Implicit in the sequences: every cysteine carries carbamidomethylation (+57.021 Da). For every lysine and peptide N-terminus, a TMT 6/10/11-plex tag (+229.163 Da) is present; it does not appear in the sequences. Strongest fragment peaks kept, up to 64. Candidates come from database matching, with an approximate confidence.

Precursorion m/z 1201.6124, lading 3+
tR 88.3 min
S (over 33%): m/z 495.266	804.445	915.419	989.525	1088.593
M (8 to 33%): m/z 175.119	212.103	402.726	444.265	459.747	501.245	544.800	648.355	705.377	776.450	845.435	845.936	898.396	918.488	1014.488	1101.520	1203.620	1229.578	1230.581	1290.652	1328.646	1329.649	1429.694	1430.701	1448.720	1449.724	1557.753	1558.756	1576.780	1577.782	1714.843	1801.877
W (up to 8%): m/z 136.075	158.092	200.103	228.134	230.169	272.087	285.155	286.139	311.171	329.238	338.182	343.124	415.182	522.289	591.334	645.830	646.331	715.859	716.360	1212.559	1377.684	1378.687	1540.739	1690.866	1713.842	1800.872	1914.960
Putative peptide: VDFGGVNAVDSSAQLLSGVQTVQSVPTSEYYR (confidence 99%)
Modified residues: only the fixed ones | Calculated mass: 3601.8103 Da | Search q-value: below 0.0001 | Protein: Fondue, isoform B (fon, Q9VIX7) | Residues: 205-236 | Protein's organism: Drosophila melanogaster | Measured neutral mass: 3601.815 Da | Residues the ladder does not order: G18-V19, P26-E29
Peak annotations: immonium Y at 136.075; y1-NH3 at 158.092; y1 at 175.119; int AQ at 200.103; int VQ at 228.134; cleaved tag at 230.169; int VNA at 285.155; int AVD at 286.139; b1 at 329.238; y2 at 338.182; int PTSE at 415.182; b2 at 444.265; y3 at 501.245; b3 at 591.334; b4 at 648.355; b5 at 705.377; a6 at 776.450; b6 at 804.445; y7-NH3 at 898.396; y7 at 915.419; b7 at 918.488; b8 at 989.525; y8 at 1014.488; b9 at 1088.593; y9 at 1101.520; b10 at 1203.620; y10-NH3 at 1212.559; y10 at 1229.578; y10 isotope at 1230.581; b11 at 1290.652; y11 at 1328.646; y11 isotope at 1329.649; b12 at 1377.684; b12 isotope at 1378.687; y12 at 1429.694; b13-H2O at 1430.701; b13 at 1448.720; y27(2+) at 1449.724; y13-NH3 at 1540.739; y13 at 1557.753; b14-H2O at 1558.756; b14 at 1576.780; b14 isotope at 1577.782; y15 at 1713.842; y15 isotope at 1714.843; y16 at 1800.872; y16 isotope at 1801.877

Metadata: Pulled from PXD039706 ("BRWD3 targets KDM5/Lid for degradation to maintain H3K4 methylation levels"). The material is from Drosophila melanogaster. Proteins were subjected to digestion with trypsin. Acquired on Orbitrap Fusion with HCD.